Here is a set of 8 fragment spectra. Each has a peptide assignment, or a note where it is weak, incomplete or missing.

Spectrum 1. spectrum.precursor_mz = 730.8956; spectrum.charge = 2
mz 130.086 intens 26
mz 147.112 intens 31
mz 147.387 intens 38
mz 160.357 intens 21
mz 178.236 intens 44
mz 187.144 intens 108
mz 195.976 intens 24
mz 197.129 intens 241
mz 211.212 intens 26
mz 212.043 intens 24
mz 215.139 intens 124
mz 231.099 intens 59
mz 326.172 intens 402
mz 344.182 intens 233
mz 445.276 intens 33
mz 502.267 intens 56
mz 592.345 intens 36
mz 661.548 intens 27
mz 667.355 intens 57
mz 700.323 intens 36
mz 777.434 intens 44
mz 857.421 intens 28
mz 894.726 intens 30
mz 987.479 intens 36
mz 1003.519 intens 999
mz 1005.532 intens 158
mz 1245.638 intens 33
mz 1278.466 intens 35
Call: ITEIPENAFQGLK selected as M+1 (prob. 99%)
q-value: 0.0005
Protein: Protein toll-like (LOC113491662, A0A7E5V8F8)
Position in protein: 181-193
Species: Trichoplusia ni
Assigned peaks:
m/z 130.086: y1-NH3
m/z 147.112: y1
m/z 187.144: a2
m/z 197.129: b2-H2O
m/z 215.139: b2
m/z 231.099: int(TE)
m/z 326.172: b3-H2O
m/z 344.182: b3
m/z 445.276: y4
m/z 502.267: y9++
m/z 592.345: y5
m/z 777.434: y7
m/z 1003.519: y9
m/z 1245.638: y11

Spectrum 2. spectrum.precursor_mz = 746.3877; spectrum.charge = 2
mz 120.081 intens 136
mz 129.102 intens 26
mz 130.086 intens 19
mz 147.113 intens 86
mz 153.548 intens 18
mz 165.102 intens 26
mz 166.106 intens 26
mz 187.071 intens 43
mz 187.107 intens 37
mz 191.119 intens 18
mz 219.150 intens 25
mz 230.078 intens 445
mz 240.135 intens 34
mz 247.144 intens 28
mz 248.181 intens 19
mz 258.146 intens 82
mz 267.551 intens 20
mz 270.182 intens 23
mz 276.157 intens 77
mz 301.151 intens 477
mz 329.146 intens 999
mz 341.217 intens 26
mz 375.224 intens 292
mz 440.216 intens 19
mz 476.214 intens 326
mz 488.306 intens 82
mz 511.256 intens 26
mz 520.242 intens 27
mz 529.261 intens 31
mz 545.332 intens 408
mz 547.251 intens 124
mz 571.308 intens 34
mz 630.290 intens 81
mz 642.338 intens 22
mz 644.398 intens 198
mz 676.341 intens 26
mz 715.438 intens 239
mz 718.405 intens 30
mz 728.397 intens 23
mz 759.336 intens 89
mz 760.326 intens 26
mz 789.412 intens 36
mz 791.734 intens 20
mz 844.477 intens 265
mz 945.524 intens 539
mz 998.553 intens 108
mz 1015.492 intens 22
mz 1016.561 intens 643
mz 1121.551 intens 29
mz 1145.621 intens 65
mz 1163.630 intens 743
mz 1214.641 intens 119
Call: (+43.01)-ADVFATEAVGIVEK (prob. 90%)
Precursor mass error: -0.6 ppm
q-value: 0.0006
Assigned peaks:
m/z 120.081: Imm-F
m/z 129.102: y1-H2O
m/z 130.086: y1-NH3
m/z 147.113: y1
m/z 219.150: int(VF-CO)
m/z 230.078: b2
m/z 247.144: int(VF)
m/z 258.146: y2-H2O
m/z 270.182: int(VGI)
m/z 276.157: y2
m/z 301.151: a3
m/z 329.146: b3
m/z 341.217: int(AVGI)
m/z 375.224: y3
m/z 476.214: b4
m/z 488.306: y4
m/z 545.332: y5
m/z 547.251: b5
m/z 630.290: b6-H2O
m/z 644.398: y6
m/z 715.438: y7
m/z 759.336: b7-H2O
m/z 844.477: y8
m/z 945.524: y9
m/z 998.553: y10-H2O
m/z 1016.561: y10
m/z 1145.621: y11-H2O
m/z 1163.630: y11

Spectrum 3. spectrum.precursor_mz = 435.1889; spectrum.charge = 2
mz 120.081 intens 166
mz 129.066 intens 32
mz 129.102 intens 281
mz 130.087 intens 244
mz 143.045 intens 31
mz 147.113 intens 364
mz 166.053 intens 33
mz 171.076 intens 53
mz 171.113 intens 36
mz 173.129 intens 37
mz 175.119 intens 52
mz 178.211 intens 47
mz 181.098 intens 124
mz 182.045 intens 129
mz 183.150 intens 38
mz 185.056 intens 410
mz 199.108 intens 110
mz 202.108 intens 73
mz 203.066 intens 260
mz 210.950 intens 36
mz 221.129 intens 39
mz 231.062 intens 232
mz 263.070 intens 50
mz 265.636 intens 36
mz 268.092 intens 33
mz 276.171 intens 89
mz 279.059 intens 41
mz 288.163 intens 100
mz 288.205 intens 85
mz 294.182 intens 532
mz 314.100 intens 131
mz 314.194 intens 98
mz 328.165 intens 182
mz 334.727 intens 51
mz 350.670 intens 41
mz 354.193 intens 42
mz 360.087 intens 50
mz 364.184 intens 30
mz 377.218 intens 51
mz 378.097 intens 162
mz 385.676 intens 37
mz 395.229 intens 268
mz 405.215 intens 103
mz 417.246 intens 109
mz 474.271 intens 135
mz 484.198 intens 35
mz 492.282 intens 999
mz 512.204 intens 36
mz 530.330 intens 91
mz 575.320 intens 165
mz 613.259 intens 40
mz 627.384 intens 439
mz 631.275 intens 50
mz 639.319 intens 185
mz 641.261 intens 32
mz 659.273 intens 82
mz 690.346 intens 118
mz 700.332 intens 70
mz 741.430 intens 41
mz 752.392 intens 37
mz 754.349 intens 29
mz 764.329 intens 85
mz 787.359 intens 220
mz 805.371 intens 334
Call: DDM(+15.99)PTFK (prob. 99%)
Precursor mass error: -0.5 ppm
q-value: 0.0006
Protein: GTP-binding nuclear protein (RAN, A0A0S2MU10)
Position in protein: 3-9
Species: Spodoptera frugiperda
Cleavage: one end was not made by the enzyme
Assigned peaks:
m/z 120.081: Imm-F
m/z 129.102: y1-H2O
m/z 130.087: y1-NH3
m/z 147.113: y1
m/z 171.113: int(PT-CO)
m/z 181.098: int(PT-H2O)
m/z 199.108: int(PT)
m/z 203.066: a2
m/z 231.062: b2
m/z 263.070: int(DM(+15.99))
m/z 276.171: y2-H2O
m/z 294.182: y2
m/z 314.100: b3-CH4SO
m/z 360.087: b3-H2O
m/z 377.218: y3-H2O
m/z 378.097: b3
m/z 395.229: y3
m/z 474.271: y4-H2O
m/z 492.282: y4
m/z 575.320: y5-CH4SO
m/z 639.319: y5
m/z 659.273: b6-CH4SO
m/z 690.346: y6-CH4SO
m/z 754.349: y6

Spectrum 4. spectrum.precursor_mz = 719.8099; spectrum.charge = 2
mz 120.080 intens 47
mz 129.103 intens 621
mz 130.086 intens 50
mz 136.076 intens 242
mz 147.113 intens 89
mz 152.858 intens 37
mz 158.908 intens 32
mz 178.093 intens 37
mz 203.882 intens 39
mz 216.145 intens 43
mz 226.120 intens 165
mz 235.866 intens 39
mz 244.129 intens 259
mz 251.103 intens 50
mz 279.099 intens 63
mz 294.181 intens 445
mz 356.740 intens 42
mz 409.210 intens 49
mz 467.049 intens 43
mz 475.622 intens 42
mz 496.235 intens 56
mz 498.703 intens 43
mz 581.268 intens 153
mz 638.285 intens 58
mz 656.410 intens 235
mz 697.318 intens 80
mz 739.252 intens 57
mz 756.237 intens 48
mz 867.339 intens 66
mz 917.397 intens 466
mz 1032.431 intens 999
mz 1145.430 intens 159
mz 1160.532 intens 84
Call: YDKN(+0.98)GYNSSDFK (prob. 99%)
Precursor mass error: +0.3 ppm
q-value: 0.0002
Assigned peaks:
m/z 120.080: Imm-F
m/z 129.103: y1-H2O
m/z 130.086: y1-NH3
m/z 136.076: Imm-Y
m/z 147.113: y1
m/z 244.129: int(DK)
m/z 251.103: a2
m/z 279.099: b2
m/z 294.181: y2
m/z 409.210: y3
m/z 496.235: y4
m/z 638.285: y11++
m/z 697.318: y6
m/z 917.397: y8
m/z 1032.431: y9
m/z 1145.430: b10
m/z 1160.532: y10

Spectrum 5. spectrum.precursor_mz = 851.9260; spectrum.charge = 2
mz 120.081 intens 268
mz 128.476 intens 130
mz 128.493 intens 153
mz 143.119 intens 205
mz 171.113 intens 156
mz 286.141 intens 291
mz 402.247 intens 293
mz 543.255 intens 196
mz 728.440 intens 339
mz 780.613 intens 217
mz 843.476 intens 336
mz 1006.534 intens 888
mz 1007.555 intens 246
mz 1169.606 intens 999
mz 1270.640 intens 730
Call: AVN(+0.98)FTYYDNLVGVAR (prob. 90%)
Precursor mass error: +0.7 ppm
Assigned peaks:
m/z 120.081: Imm-F
m/z 143.119: a2
m/z 171.113: b2
m/z 286.141: b3
m/z 402.247: y4
m/z 728.440: y7
m/z 843.476: y8
m/z 1006.534: y9
m/z 1169.606: y10
m/z 1270.640: y11

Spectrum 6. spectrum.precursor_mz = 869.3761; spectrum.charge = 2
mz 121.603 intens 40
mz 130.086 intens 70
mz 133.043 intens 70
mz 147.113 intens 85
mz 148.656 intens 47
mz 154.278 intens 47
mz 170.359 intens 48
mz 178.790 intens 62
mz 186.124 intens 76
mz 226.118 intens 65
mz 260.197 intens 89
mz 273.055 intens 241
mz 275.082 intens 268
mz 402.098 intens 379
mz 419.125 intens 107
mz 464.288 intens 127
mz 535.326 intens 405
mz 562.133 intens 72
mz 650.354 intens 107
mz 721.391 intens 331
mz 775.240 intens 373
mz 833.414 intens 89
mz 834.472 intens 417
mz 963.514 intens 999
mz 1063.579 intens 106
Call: C(+39.99)EEC(+57.02)NVELADAGFIK (prob. 75%); or something else (prob. 25%)
Assigned peaks:
m/z 130.086: y1-NH3
m/z 133.043: Imm-C(cam)
m/z 147.113: y1
m/z 260.197: y2
m/z 273.055: b2
m/z 275.082: int(C(+57.02)N)
m/z 402.098: b3
m/z 419.125: int(EEC(+57.02))
m/z 464.288: y4
m/z 535.326: y5
m/z 562.133: b4
m/z 650.354: y6
m/z 721.391: y7
m/z 775.240: b6
m/z 834.472: y8
m/z 963.514: y9

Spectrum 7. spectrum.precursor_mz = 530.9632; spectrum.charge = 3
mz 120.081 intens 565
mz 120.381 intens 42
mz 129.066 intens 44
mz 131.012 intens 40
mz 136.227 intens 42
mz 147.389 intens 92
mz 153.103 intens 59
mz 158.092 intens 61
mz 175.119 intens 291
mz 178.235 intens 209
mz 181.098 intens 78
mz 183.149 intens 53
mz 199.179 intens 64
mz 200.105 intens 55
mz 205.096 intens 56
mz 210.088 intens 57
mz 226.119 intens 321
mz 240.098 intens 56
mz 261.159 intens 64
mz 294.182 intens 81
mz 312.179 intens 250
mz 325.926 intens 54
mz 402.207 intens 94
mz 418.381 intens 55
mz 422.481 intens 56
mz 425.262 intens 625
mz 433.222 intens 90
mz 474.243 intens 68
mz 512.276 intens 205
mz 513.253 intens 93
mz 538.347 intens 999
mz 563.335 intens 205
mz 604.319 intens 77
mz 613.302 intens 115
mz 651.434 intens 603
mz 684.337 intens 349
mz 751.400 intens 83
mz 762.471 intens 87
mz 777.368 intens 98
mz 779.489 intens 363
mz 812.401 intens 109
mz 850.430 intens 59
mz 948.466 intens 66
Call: DGT(-18.01)PLFAQQLLLHR (prob. 45%); or D(-18.01)GTPLFAQQLLLHR (prob. 40%); or something else (prob. 15%)
Protein: Insulin-degrading enzyme (LOC113505516, A0A7E5WU41)
Position in protein: 742-755
Species: Trichoplusia ni
Assigned peaks for the first candidate:
m/z 120.081: Imm-F
m/z 153.103: int(T(-18.01)P-CO)
m/z 158.092: y1-NH3
m/z 175.119: y1
m/z 181.098: int(T(-18.01)P)
m/z 200.105: int(AQ)
m/z 261.159: y4-NH3++
m/z 294.182: int(T(-18.01)PL)
m/z 312.179: y2
m/z 425.262: y3
m/z 538.347: y4
m/z 563.335: y9++
m/z 613.302: b6
m/z 651.434: y5
m/z 684.337: b7
m/z 762.471: y6-NH3
m/z 779.489: y6
m/z 812.401: b8

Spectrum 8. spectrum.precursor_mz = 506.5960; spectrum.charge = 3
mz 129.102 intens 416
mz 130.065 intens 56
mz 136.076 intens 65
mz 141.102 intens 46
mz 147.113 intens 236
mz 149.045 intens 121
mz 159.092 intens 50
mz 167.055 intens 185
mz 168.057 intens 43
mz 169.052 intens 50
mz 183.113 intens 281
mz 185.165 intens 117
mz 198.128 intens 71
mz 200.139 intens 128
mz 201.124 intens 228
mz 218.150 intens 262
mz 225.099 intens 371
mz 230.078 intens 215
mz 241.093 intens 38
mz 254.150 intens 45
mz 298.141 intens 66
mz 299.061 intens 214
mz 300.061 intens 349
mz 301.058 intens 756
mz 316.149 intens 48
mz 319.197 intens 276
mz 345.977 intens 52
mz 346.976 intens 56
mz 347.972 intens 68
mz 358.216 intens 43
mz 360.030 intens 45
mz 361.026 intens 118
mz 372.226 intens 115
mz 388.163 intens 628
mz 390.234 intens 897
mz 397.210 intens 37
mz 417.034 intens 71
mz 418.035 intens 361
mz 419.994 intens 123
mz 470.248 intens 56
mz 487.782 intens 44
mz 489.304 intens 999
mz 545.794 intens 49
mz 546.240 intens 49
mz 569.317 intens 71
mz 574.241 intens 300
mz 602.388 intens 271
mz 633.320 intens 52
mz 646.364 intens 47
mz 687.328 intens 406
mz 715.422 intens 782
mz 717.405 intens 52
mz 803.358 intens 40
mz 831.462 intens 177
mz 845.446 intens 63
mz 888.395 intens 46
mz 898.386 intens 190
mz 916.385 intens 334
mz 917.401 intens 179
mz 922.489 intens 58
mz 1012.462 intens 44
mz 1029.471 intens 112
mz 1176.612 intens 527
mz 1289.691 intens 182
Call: SHYWLNN(+0.98)IVATAK (prob. 80%); or SHYWLN(+0.98)NIVATAK (prob. 20%)
Protein: Bleomycin hydrolase (LOC113502864, A0A7E5WI75)
Position in protein: 136-148
Species: Trichoplusia ni
Assigned peaks for the first candidate:
m/z 129.102: y1-H2O
m/z 136.076: Imm-Y
m/z 147.113: y1
m/z 159.092: Imm-W
m/z 200.139: y2-H2O
m/z 201.124: y2-NH3
m/z 218.150: y2
m/z 225.099: b2
m/z 230.078: int(NN(+0.98))
m/z 319.197: y3
m/z 372.226: y4-H2O
m/z 388.163: b3
m/z 390.234: y4
m/z 489.304: y5
m/z 574.241: b4
m/z 602.388: y6
m/z 687.328: b5
m/z 717.405: y7
m/z 831.462: y8
m/z 888.395: a7
m/z 898.386: b7-H2O
m/z 916.385: b7
m/z 1012.462: b8-NH3
m/z 1029.471: b8

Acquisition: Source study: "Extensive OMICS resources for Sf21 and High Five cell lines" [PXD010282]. Organisms in this study: Spodoptera frugiperda and Trichoplusia ni. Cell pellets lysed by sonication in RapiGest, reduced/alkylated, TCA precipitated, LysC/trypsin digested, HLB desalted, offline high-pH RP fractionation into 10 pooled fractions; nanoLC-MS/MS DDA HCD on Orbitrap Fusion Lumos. Digestion of the proteins employed trypsin. Fragment m/z values are singly charged equivalents where a charge could be assigned, and as recorded otherwise.